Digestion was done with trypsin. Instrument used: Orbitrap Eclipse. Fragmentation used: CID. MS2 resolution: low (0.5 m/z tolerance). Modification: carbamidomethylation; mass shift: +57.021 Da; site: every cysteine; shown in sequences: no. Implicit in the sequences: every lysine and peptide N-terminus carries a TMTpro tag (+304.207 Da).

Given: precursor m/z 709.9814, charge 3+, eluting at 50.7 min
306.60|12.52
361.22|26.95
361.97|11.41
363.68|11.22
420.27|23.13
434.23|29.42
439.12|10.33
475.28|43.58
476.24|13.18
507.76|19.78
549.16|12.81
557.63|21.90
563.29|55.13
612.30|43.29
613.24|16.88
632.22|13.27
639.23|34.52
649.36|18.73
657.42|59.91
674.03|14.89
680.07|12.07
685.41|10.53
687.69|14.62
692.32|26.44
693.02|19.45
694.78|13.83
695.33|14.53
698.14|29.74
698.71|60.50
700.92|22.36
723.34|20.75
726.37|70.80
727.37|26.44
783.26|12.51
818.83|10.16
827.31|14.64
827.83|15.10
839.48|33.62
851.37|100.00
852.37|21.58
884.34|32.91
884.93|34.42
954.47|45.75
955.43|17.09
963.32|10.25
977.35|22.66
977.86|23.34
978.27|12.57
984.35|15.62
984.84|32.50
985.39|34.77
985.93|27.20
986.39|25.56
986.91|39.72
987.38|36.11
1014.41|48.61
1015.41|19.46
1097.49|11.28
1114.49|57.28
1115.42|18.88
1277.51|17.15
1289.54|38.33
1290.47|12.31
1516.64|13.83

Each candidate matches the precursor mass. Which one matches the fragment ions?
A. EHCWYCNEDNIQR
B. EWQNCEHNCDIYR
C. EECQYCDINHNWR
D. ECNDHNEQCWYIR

Choose C, EECQYCDINHNWR. Count of matched b and y ions: 2 for A, 6 for B, 24 for C and 3 for D.

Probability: 0.99
Fragment matches: 851.37 [b4], 726.37 [y5], 1114.49 [y8], 563.29 [b2], 1014.41 [b5], 954.47 [y7], 475.28 [y3], 612.30 [y4], 1289.54 [b7], 639.23 [y9 2+], 839.48 [y6], 884.34 [b11 2+], 434.23 [b1], 361.22 [y2], 727.37 [y5 13C], 977.86 [b12 2+], 420.27 [y6 2+], 557.63 [y8 2+], 852.37 [b4 13C], 723.34 [b3], 507.76 [b5 2+], 1015.41 [b5 13C], 693.02 [b8-H2O 2+], 1115.42 [y8 13C], 1277.51 [y9], 955.43 [y7 13C], 613.24 [y4 13C], 827.83 [b10 2+], 695.33 [a3], 1516.64 [b9], 476.24 [y3 13C], 783.26 [y11 2+], 1290.47 [b7 13C], 1097.49 [y8-NH3], 363.68 [y5 2+], 818.83 [b10-NH3 2+ or b10-H2O 2+]